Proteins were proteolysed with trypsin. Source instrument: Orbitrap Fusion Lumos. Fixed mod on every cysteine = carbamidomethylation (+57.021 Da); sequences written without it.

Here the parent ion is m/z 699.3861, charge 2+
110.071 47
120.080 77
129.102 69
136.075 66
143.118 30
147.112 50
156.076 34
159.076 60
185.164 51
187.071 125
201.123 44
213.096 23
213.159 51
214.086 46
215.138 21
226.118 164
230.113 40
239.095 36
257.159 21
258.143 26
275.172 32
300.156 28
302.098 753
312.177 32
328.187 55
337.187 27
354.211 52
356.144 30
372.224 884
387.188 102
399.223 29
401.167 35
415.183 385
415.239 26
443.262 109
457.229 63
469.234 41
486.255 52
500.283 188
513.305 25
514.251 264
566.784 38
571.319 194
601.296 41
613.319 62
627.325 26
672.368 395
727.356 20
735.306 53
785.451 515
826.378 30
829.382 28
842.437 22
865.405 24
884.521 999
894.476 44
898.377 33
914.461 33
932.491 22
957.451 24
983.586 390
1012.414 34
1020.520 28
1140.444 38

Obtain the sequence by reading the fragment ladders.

Neutral mass 1396.758 Da (precursor m/z 699.3861, 2+).

Stepping through the y ions from the C-terminus, beginning from water plus a proton (19.018):
y1 147.112: +128.094 = K
y2 275.172: +128.060 = Q
y3 372.224: +97.052 = P
y4 443.262: +71.038 = A
y5 500.283: +57.021 = G
y6 571.319: +71.036 = A
y7 672.368: +101.049 = T
y8 785.451: +113.083 = L/I
y9 884.521: +99.070 = V
y10 983.586: +99.065 = V
From the end of the y ladder to the whole peptide (MH+): 414.18 = an unassigned stretch

b ions in order from the N-terminus, measured from a proton (1.007):
b 187.071: +186.064 = maybe W, or A + D, or E + G; order not shown
b 302.098: +115.027 = D
b 415.183: +113.085 = L/I
b 514.251: +99.068 = V
b 613.319: +99.068 = V

Combined: <186.064>DLVVLTAGAPQK. These steps give only the mass of each gap. I and L are not distinguished.

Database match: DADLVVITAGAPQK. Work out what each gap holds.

186.064 = DA (calculated 186.064)
The peptide's calculated mass is 1396.756 Da.

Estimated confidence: 99%
Peak labels:
ion	m/z
y1-H2O	129.102
y1	147.112
a2	159.076
internal-LV-CO	185.164
b2	187.071
internal-LV	213.159
internal-IT	215.138
internal-PQ	226.118
internal-TAG	230.113
y2-H2O	257.159
y2-NH3	258.143
y2	275.172
internal-ADL	300.156
b3	302.098
internal-DLV	328.187
y3-H2O	354.211
y3	372.224
a4	387.188
internal-ADLV	399.223
b4	415.183
y4	443.262
a5	486.255
y5	500.283
b5	514.251
y6	571.319
b6	613.319
y7	672.368
y8	785.451
y9	884.521
y10	983.586